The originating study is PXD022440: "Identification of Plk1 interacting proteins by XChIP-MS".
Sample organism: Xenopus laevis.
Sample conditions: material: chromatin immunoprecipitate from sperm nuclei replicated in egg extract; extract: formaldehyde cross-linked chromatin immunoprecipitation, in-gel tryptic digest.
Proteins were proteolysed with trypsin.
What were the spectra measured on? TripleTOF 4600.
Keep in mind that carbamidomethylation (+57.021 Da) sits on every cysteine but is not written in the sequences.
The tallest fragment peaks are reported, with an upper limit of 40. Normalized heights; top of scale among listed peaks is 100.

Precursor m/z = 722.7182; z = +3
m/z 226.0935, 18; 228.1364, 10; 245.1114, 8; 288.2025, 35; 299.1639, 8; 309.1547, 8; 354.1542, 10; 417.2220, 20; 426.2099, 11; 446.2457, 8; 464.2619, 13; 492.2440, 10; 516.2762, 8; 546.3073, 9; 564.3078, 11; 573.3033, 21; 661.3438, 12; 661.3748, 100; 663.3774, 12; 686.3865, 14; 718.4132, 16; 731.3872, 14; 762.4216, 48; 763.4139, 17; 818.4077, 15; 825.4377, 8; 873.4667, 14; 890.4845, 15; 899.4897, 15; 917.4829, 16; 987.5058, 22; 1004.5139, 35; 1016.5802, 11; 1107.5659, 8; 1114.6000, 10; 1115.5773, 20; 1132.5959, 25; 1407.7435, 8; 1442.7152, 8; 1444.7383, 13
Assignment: VGSAYLGTSVVQNQTPFELR
Confidence in the match: 90%
Not ruled out: nothing close
Mods: none
Molecular formula: C96H152N26O31
Theoretical neutral mass: 2165.1117 Da
Error: +9.7 ppm
Explained intensity: 60%
Backbone bonds with an ion: 7 of 19
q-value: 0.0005
From protein: Hydroxyacylglutathione hydrolase, mitochondrial (hagh.L, A0A1L8EYP2)
Residues: 25-44
Residues whose order the peaks leave open: V1-V11, F17-E18, L19-R20
Identified fragments: 228.1364 VQ internal, 288.2025 y2, 546.3073 y4-H2O, 564.3078 y4, 573.3033 b6-H2O, 661.3748 y5, 731.3872 b8-H2O, 762.4216 y6, 818.4077 b9-H2O, 873.4667 y7-NH3, 890.4845 y7, 917.4829 b10-H2O, 987.5058 y8-NH3, 1004.5139 y8, 1115.5773 y9-NH3, 1132.5959 y9